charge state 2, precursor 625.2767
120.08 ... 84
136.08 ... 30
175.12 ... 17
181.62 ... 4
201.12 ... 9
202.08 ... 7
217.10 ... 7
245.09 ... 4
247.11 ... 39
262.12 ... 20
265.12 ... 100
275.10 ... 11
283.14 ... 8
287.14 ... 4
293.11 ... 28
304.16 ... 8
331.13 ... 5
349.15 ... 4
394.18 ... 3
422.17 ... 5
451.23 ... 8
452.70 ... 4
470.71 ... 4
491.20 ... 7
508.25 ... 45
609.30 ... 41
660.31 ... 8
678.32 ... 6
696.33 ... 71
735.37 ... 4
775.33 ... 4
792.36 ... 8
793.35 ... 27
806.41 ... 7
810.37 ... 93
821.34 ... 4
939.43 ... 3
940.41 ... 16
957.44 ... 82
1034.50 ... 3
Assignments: 175.12 [y1 +R] | 304.16 [y2 +E] | 451.23 [y3 +F] | 508.25 [y4 +G] | 609.30 [y5 +T] | 696.33 [y6 +S] | 810.37 [y7 +N] | 957.44 [y8 +F] | 293.11 [b2 +EY] | 287.14 [y2-NH3] | 678.32 [y6-H2O] | 792.36 [y7-H2O] | 793.35 [y7-NH3] | 939.43 [y8-H2O] | 940.41 [y8-NH3] | 470.71 [y8-NH3++] | 275.10 [b2-H2O] | 422.17 [b3-H2O] | 265.12 [a2] | 202.08 [internal NS] | 262.12 [internal FN] | 349.15 [internal FNS] | 120.08 [imm(F)] | 136.08 [imm(Y)]
Putative peptide: EYFNSTGFER
Certainty: 0.99
Runners-up: n/a
Modifications: none
Chemical formula: C56H76N14O19
Theoretical neutral mass: 1248.5411 Da
Mass error: -1.8 ppm
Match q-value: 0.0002
Protein match: Magnesium protoporphyrin IX methyltransferase, chloroplastic (CHLM, Q9SW18)
Residues: 95-104

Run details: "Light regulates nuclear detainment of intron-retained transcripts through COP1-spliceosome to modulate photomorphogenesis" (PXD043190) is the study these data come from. Organism of origin: Arabidopsis thaliana. Experimental condition: genotype: DCS3 overexpression (HA tag); treatment: immunoprecipitation bait DCS3 (HA tag). Enzymatic digestion was performed using trypsin. MS2 spectra: HCD, acquired on Orbitrap Fusion.